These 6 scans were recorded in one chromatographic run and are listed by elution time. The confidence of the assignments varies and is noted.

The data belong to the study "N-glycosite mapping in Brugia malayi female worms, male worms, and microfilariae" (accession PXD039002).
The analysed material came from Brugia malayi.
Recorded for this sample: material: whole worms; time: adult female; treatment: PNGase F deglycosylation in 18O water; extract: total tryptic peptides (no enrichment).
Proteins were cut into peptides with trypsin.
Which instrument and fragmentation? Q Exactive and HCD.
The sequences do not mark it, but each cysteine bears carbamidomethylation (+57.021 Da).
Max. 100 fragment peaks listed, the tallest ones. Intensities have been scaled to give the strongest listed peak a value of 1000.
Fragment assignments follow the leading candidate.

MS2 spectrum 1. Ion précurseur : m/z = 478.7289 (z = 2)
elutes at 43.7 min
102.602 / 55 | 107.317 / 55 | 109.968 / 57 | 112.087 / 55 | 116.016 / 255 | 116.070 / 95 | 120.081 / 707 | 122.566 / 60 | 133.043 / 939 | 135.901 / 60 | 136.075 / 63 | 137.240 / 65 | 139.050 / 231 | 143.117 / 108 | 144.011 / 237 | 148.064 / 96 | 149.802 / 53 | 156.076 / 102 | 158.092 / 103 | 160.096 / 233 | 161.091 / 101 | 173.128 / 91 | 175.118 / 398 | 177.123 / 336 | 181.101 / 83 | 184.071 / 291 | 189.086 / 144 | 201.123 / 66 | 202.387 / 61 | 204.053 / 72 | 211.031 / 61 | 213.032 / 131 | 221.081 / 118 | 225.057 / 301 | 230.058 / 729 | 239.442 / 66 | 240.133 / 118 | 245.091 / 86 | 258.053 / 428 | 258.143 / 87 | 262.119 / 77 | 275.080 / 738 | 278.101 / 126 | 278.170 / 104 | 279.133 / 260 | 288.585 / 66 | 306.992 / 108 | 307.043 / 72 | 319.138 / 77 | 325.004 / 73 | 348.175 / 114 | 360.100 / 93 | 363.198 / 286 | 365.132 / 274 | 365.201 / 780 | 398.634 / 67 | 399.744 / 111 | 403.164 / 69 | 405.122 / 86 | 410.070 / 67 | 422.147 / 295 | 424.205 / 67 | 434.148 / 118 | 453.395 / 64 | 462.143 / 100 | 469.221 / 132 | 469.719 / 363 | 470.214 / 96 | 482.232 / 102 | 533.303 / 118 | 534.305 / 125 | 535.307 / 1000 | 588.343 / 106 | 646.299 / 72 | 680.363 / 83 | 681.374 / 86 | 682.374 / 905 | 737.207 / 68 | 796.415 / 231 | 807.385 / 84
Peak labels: y5 2nd isotope (535.307) | a1 (133.043) | b2 (275.080) | Imm-F (120.081) | b2-NH3 (258.053) | y1 (175.118) | b3 (422.147) | y3 (363.198) | y5 isotope (534.305) | y5 (533.303) | internal GIS-H2O (240.133) | y1-NH3 (158.092) | b4-NH3 (462.143) | internal GIS (258.143) | b3-NH3 (405.122) | y6 (680.363) | internal NFG (319.138) | Imm-R-NH3 (112.087)
Best hit: CNFGISTR selected as M+2 (confidence 90%)
Matched intensity: 38% | Taxon: Brugia malayi

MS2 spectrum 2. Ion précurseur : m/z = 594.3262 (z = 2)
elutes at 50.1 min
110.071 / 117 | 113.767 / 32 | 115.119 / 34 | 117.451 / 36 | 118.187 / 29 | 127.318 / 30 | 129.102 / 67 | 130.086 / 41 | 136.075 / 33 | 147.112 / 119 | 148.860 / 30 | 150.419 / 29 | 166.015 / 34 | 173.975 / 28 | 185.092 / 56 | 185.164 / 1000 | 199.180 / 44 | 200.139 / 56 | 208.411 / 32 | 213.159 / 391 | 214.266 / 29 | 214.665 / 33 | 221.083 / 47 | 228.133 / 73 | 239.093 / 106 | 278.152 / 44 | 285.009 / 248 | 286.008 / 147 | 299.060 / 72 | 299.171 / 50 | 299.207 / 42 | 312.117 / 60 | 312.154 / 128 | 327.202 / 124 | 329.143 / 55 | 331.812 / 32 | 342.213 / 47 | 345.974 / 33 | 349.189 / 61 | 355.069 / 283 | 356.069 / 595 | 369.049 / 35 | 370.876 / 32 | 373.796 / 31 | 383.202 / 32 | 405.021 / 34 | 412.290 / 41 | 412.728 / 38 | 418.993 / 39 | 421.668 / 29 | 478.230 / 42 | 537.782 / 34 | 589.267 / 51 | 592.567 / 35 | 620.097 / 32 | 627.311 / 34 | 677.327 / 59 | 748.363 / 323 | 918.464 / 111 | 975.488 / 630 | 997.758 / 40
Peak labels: a2 (185.164) | y10 (975.488) | b2 (213.159) | y7 (748.363) | b4 (327.202) | y1 (147.112) | y9 (918.464) | internal GGI (228.133) | y1-H2O (129.102) | y3 (349.189) | y6 (677.327) | internal AQE (329.143) | y5-NH3 (589.267) | internal GGIA (299.171) | y2 (278.152) | a4 (299.207) | y4 (478.230) | y1-NH3 (130.086) | y11++ (537.782)
Best hit: IVGGIAAQEAMK (confidence 99%)
Matched intensity: 53%

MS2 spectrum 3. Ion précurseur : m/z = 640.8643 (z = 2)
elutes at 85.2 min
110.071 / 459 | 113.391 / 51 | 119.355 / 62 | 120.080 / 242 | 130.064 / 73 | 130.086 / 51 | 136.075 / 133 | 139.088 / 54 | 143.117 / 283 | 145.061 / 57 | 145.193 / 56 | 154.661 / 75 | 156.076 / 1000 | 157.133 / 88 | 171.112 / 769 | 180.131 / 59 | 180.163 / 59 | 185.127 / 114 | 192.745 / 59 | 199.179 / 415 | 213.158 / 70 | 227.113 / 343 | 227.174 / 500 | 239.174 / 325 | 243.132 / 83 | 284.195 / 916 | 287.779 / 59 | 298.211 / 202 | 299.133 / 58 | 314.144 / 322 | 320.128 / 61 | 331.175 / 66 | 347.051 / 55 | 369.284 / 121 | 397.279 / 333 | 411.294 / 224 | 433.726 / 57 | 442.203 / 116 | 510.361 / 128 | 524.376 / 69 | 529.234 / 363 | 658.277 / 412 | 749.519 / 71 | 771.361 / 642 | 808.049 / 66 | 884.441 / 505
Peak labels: y1 (156.076) | b3 (284.195) | b2 (171.112) | y8 (771.361) | y9 (884.441) | internal LL (227.174) | Imm-H (110.071) | internal LL-CO (199.179) | y7 (658.277) | y6 (529.234) | y2 (227.113) | b4 (397.279) | y3 (314.144) | a2 (143.117) | internal ALLL (411.294) | internal ALL (298.211) | b5 (510.361) | a4 (369.284) | y5 (442.203) | internal AL (185.127) | internal AL-CO (157.133) | internal LE (243.132) | internal SG (145.061)
Best hit: VALLLLESGASAH (confidence 99%)
Matched intensity: 81%

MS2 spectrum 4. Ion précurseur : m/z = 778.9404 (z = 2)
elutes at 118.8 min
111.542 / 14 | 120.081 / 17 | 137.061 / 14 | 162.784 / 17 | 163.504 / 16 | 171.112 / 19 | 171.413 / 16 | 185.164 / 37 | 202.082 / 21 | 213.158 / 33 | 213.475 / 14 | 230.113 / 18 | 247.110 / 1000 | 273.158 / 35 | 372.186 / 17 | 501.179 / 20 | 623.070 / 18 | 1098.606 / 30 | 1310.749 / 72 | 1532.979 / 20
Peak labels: y2 (247.110) | b14 (1310.749) | a2 (185.164) | b2 (213.158) | b12 (1098.606) | internal NS (202.082) | internal IG (171.112) | internal GINS (372.186)
Best hit: LVIGINSGLSSGLVPM (confidence 60%)

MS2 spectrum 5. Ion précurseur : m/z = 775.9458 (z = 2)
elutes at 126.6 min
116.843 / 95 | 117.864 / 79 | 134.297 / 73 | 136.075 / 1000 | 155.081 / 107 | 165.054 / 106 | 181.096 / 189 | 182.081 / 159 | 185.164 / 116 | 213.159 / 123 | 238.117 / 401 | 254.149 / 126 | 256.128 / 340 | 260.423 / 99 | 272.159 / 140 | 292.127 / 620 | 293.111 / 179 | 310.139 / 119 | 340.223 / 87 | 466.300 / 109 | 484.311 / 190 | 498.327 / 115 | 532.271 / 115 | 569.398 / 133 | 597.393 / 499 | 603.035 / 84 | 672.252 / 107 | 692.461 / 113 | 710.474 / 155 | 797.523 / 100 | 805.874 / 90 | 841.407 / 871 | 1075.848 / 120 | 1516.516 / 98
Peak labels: Imm-Y (136.075) | y7 (841.407) | y2-H2O (292.127) | b6 (597.393) | internal PGT-H2O (238.117) | internal PGT (256.128) | b5 (484.311) | y2-NH3 (293.111) | y1 (182.081) | b7 (710.474) | internal LTG (272.159) | a6 (569.398) | internal LTG-H2O (254.149) | b2 (213.159) | y2 (310.139) | a2 (185.164) | internal PGTIY (532.271) | b7-H2O (692.461) | b5-H2O (466.300) | internal PG (155.081)
Best hit: VLLTGLIPGTIYQY (confidence 90%)
Matched intensity: 80% | Taxon: Brugia malayi

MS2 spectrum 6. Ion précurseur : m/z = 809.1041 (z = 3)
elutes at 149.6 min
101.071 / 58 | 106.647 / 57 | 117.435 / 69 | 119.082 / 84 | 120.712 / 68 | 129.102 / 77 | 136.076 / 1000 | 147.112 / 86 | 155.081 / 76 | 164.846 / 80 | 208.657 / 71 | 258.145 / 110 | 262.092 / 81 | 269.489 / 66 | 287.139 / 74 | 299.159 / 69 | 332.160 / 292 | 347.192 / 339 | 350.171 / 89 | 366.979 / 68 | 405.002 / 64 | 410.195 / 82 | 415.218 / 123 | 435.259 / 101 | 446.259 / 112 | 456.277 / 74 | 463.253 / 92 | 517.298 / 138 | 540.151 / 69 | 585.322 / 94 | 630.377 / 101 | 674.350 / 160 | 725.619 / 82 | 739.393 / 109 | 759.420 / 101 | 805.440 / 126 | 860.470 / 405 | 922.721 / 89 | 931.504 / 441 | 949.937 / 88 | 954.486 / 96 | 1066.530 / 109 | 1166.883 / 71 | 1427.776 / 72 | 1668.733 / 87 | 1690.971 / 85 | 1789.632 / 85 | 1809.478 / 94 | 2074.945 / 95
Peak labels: Imm-Y (136.076) | y9 (931.504) | y8 (860.470) | y3 (347.192) | b3-H2O (332.160) | b6-H2O (674.350) | y5 (517.298) | b7 (805.440) | internal LATE (415.218) | y4 (446.259) | y2-H2O (258.145) | y6 (630.377) | y7 (759.420) | a4 (435.259) | b4 (463.253) | b3 (350.171) | y1 (147.112) | y1-H2O (129.102) | internal LTQL (456.277) | Imm-Q (101.071)
Best hit: VSYLTQLSGN[Deamidated]ITTLATELAVAEK selected as M+2 (confidence 90%)
Matched intensity: 63% | Taxon: Brugia malayi